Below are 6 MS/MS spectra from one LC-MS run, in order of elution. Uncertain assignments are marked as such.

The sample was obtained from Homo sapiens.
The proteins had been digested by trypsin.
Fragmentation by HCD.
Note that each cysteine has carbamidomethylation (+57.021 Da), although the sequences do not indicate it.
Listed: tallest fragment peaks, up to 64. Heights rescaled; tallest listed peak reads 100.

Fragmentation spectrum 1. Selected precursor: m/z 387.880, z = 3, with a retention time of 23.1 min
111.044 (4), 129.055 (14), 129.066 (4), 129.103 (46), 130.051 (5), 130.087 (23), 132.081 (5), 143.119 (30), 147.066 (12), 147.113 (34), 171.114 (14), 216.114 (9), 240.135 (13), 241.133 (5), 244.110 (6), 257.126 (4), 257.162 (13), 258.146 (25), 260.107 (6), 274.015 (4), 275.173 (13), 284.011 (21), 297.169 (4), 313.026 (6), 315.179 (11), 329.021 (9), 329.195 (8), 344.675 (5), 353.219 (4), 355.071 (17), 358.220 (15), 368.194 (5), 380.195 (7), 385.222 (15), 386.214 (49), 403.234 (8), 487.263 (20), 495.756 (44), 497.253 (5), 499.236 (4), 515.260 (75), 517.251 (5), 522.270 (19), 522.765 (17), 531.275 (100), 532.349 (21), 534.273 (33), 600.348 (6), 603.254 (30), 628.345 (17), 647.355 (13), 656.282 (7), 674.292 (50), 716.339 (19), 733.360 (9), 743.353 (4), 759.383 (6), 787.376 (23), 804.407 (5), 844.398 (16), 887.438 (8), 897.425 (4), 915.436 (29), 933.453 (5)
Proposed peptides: {"[Acetyl]-GFQIAAEKQK": "45%", "KKASESQQQK": "10%"}
Annotation for the leading candidate: y_1-18 at 129.103; y_1 at 147.113; y_2-17 at 258.146; y_1-17 at 130.087; y_2-18 at 257.162; y_2 at 275.173

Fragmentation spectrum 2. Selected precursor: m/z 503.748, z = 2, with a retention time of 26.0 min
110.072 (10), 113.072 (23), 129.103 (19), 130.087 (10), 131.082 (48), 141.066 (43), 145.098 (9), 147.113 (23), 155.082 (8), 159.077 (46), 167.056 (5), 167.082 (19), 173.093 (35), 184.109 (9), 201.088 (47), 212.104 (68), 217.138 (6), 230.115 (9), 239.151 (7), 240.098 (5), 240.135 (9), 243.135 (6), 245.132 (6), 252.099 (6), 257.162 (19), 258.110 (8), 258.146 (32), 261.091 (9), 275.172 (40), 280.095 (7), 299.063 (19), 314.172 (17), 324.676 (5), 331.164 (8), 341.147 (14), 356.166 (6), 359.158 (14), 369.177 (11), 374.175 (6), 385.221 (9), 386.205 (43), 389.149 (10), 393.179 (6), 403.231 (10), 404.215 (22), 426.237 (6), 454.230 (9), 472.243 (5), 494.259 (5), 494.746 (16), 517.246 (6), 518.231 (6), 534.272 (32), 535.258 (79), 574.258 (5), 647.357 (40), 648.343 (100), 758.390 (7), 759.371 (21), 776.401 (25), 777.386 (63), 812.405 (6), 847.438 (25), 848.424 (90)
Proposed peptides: {"GTAELMQ[Deamidated]QK": "98%"}
PTMs: deamidation on Q7
Organism: Homo sapiens
Annotation: y_5 at 648.343; y_7 at 848.424; y_4 at 535.258; b_3-18 at 212.104; y_6 at 777.386; a_2 at 131.082; int(AE) at 201.088; b_2 at 159.077; b_2-18 at 141.066; y_3-18 at 386.205; y_2 at 275.172; int(TA) at 173.093; y_2-17 at 258.146; y_1 at 147.113; y_3 at 404.215; y_6-18 at 759.371; y_2-18 at 257.162; y_1-18 at 129.103; int(AEL) at 314.172; parent-18^2 at 494.746; b_4-18 at 341.147; b_4 at 359.158; int(MQ[Deamidated]Q) at 389.149; y_1-17 at 130.087; int(MQ[Deamidated]) at 261.091; b_3 at 230.115; int(TA-28) at 145.098; b_5-18 at 454.230; a_4 at 331.164; int(TA-18) at 155.082; int(Q[Deamidated]Q) at 258.110; y_4-17 at 518.231; y_4-18 at 517.246; int(ELM) at 374.175; int(EL) at 243.135; int(LM-28) at 217.138; int(ELM-18) at 356.166; int(LM) at 245.132; y_5^2 at 324.676; b_5 at 472.243

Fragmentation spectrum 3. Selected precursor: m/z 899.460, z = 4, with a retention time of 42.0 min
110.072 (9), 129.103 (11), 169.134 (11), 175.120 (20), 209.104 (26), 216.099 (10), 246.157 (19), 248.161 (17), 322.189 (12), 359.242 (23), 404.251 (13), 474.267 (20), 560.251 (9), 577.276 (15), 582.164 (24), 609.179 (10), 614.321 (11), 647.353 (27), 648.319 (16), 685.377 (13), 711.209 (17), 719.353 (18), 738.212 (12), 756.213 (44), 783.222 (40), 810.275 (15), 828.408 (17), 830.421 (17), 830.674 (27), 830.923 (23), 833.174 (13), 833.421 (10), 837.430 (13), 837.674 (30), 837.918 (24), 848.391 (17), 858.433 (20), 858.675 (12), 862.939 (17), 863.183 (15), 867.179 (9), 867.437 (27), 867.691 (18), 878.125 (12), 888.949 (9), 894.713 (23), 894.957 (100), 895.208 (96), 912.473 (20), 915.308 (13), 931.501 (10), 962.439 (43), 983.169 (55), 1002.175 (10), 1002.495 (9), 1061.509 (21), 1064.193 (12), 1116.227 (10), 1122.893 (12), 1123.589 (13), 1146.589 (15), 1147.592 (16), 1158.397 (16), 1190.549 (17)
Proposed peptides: {"ARKEYWENLRIASGRPYNPSMSKPDGWGVTK with an M+1 precursor": "25%", "ARKEYWENLRIASGRPYN[Deamidated]PSMSKPDGWGVTK": "15%", "ARKEYWEN[Deamidated]LRIASGRPYNPSMSKPDGWGVTK": "15%"}
Annotation for the leading candidate: parent-17^4 at 894.957; parent-17^4 iso1 at 895.208; b_25^3 at 983.169; y_6 at 647.353; parent-18^4 at 894.713; b_23^3 at 912.473; y_2 at 248.161; y_4 at 404.251; y_29^3 at 1122.893; b_27^3 at 1064.193; y_1-18 at 129.103; int(ASG) at 216.099; b_29^3 at 1116.227; b_26^3 at 1002.175

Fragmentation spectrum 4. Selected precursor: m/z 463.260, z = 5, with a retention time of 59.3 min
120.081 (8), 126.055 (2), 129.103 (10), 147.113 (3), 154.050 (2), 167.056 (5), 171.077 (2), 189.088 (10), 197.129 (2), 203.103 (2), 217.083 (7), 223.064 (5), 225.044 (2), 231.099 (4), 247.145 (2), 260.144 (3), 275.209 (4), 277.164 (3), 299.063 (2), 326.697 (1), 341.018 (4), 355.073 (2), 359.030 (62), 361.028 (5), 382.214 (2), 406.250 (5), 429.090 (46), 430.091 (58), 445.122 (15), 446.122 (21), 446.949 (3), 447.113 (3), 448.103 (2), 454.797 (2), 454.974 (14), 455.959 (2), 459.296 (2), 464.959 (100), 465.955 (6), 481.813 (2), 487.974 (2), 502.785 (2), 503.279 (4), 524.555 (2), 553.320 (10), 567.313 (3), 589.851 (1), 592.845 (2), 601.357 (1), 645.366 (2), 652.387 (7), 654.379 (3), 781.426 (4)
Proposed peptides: {"SETEVKKVFLQQ[Deamidated]LEVFMKK": "55%", "SETEVKKVFLQ[Deamidated]QLEVFMKK": "25%", "SETEVKKVFLQQLEVFMKK with an M+1 precursor": "10%"}
Organism: Homo sapiens
Annotation for the leading candidate: y_1-18 at 129.103; y_4 at 553.320; a_2 at 189.088; F immonium at 120.081; y_5 at 652.387; b_2 at 217.083; y_3 at 406.250; y_2 at 275.209; y_8-18^2 at 503.279; y_6 at 781.426; y_4^2 at 277.164; y_1 at 147.113; y_6-18^2 at 382.214; b_11^2 at 645.366; y_5^2 at 326.697

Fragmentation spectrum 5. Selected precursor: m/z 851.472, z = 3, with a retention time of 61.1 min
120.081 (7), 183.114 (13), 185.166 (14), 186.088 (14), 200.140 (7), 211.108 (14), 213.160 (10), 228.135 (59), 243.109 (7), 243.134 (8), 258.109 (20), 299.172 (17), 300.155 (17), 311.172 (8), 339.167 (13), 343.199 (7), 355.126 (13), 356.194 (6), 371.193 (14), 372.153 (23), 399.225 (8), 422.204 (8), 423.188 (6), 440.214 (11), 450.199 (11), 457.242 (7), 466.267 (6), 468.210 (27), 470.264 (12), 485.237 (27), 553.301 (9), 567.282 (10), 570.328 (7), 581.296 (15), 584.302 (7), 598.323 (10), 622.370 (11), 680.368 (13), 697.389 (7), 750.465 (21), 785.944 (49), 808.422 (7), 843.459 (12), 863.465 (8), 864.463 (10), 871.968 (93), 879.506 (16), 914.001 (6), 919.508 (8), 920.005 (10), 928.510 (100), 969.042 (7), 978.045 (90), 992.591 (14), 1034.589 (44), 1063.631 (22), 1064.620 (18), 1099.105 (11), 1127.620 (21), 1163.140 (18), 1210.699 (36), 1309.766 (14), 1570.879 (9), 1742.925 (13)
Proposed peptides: {"LNAGEIVIGDGGFVFALEKRGYVK": "99%"}
PTMs: none
Organism: Homo sapiens
Annotation: y_17^2 at 928.510; y_16^2 at 871.968; y_18^2 at 978.045; b_2 at 228.135; y_14^2 at 785.944; y_19^2 at 1034.589; y_10 at 1210.699; b_5-17 at 468.210; b_5 at 485.237; int(NAGE) at 372.153; y_9 at 1063.631; y_6 at 750.465; y_21^2 at 1127.620; int(AGE) at 258.109; y_22^2 at 1163.140; b_3 at 299.172; int(GEI) at 300.155; y_7 at 879.506; b_6-17 at 581.296; y_11 at 1309.766; int(AGEI) at 371.193; int(IV-28) at 185.166; y_8 at 992.591; int(NA) at 186.088; b_2-17 at 211.108; y_16 at 1742.925; b_7-17 at 680.368; b_4-17 at 339.167; y_15^2 at 843.459; y_5 at 622.370; y_20^2 at 1099.105; int(IV) at 213.160; y_17-17^2 at 920.005; b_6 at 598.323; y_14 at 1570.879; int(GEIV) at 399.225; y_17-18^2 at 919.508; int(EI) at 243.134; y_18-18^2 at 969.042; a_2 at 200.140; int(NAG) at 243.109; a_5 at 457.242; a_6 at 570.328; b_7 at 697.389; F immonium at 120.081; y_4 at 466.267; b_4 at 356.194

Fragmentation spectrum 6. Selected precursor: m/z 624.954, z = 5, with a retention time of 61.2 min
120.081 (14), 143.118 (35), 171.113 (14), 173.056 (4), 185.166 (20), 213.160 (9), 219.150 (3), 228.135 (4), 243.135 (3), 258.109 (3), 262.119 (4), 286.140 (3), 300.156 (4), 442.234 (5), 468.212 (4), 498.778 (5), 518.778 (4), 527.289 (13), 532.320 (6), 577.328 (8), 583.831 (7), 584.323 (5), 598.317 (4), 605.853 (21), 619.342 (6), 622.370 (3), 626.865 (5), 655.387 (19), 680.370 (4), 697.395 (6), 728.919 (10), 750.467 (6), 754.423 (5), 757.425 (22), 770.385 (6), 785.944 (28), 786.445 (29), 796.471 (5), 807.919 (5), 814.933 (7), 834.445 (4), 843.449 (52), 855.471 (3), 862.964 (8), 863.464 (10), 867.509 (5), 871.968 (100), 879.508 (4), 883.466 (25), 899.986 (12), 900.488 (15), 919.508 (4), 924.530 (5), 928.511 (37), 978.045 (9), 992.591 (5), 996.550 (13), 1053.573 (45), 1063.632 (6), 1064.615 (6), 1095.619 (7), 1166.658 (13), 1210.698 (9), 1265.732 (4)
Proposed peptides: {"GILERLNAGEIVIGDGGFVFALEKRGYVK": "99%"}
PTMs: none
Organism: Homo sapiens
Annotation: y_16^2 at 871.968; y_15^2 at 843.449; b_10 at 1053.573; y_17^2 at 928.511; a_2 at 143.118; y_14^2 iso1 at 786.445; y_14^2 at 785.944; y_10^2 at 605.853; int(IV-28) at 185.166; y_11^2 at 655.387; F immonium at 120.081; b_2 at 171.113; b_11 at 1166.658; b_10^2 at 527.289; y_12^2 at 728.919; y_16-18^2 iso1 at 863.464; y_10 at 1210.698; y_18^2 at 978.045; int(IV) at 213.160; y_16-18^2 at 862.964; b_11^2 at 583.831; y_9 at 1063.632; y_9^2 at 532.320; y_17^3 at 619.342; y_6 at 750.467; y_8 at 992.591; b_9 at 924.530; b_7 at 796.471; b_8 at 867.509; b_10-17^2 at 518.778; b_12 at 1265.732; int(GEI) at 300.156; y_17-18^2 at 919.508; int(GD) at 173.056; y_7 at 879.508; y_15-18^2 at 834.445; int(LN) at 228.135; int(GGF) at 262.119; int(AGE) at 258.109; y_5 at 622.370; int(IGD) at 286.140; int(LE) at 243.135